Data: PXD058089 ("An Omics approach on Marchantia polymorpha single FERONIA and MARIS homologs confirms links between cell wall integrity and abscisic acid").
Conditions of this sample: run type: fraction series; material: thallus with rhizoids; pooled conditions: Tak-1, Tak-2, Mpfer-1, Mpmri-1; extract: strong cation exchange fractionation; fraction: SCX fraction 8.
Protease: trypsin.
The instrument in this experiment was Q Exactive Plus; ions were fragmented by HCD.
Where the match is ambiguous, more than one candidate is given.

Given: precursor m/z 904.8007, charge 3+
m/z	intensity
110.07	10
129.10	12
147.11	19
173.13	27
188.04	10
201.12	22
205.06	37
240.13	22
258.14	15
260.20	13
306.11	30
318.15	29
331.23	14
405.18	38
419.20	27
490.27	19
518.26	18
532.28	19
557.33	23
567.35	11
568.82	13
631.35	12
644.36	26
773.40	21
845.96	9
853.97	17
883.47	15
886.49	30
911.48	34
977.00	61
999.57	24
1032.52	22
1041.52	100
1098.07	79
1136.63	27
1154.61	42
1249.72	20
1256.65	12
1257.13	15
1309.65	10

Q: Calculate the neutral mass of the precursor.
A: 2711.380 Da, the result of (m/z minus 1.00728) times 3.

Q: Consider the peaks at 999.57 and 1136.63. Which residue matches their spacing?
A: The gap is 137.06, which matches histidine (H), residue mass 137.06.

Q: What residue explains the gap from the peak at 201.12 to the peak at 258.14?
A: Delta = 57.02; match: glycine (G) (residue mass 57.02).

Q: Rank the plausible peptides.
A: VTGM(ox)LLEMDQTEVLHLIESPEALK
ID confidence: very strong

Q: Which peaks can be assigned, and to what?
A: y18^2+ at 1041.52, y19^2+ at 1098.07, y17^2+ at 977.00, y20^2+ at 1154.61, b4 at 405.18, int(GM(ox)) at 205.06, y16^2+ at 911.48, y8 at 886.49, int(TGM(ox)) at 306.11, int(GM(ox)L) at 318.15, y10 at 1136.63, int(TGM(ox)L) at 419.20, a2 at 173.13, y6 at 644.36, y9 at 999.57, y5 at 557.33, b3-18 at 240.13, y18-18^2+ at 1032.52, b2 at 201.12, y7 at 773.40, y11 at 1249.72, y1 at 147.11, a5 at 490.27, b5 at 518.26, y15^2+ at 853.97, b3 at 258.14, precursor-64^3+ at 883.47, y3 at 331.23, y10^2+ at 568.82, y2 at 260.20, b6 at 631.35, y1-18 at 129.10, b6-64 at 567.35, Imm-H at 110.07

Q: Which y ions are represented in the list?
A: y1, y2, y3, y5, y6, y7, y8, y9, y10, y11, y15, y16, y17, y18, y19 and y20.

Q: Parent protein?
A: Polyadenylate-binding protein (AXG93_2958s1340, A0A176VFN0), residues 843 to 866 (shared; other genes: 1).

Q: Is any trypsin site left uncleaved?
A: Zero.